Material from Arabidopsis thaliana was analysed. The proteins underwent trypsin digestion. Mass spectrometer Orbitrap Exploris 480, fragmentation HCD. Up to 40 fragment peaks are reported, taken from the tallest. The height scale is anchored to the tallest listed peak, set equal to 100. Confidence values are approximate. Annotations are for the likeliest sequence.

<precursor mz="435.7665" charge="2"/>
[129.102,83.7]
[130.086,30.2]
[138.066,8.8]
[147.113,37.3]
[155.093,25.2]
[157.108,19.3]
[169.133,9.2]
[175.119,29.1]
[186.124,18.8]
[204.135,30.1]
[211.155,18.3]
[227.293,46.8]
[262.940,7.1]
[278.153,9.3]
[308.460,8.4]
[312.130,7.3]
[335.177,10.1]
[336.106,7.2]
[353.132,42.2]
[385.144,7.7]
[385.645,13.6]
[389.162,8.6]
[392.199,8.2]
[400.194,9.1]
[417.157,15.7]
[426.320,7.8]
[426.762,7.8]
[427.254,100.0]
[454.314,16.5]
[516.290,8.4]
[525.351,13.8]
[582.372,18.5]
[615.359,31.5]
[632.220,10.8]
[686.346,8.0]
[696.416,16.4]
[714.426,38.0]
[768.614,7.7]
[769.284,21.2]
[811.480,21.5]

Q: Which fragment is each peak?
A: 175.119 -> y1, 516.290 -> y5, 615.359 -> y6, 714.426 -> y7, 454.314 -> b4, 525.351 -> b5, 582.372 -> b6, 696.416 -> b7, 157.108 -> y1-H2O, 400.194 -> y4-NH3, 426.320 -> a4, 426.762 -> precursor-H2O++, 427.254 -> precursor-NH3++

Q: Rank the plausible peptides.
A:
- RVVVAGNR | 99%

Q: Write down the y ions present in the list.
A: y1, y5, y6 and y7.

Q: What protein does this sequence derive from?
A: DnaJ homolog subfamily C GRV2 (GRV2, F4IVL6), residues 2424 to 2431 (shared; other genes: 4).

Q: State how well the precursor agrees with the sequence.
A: A theoretical m/z of 435.7670 puts the error at -1.2 ppm.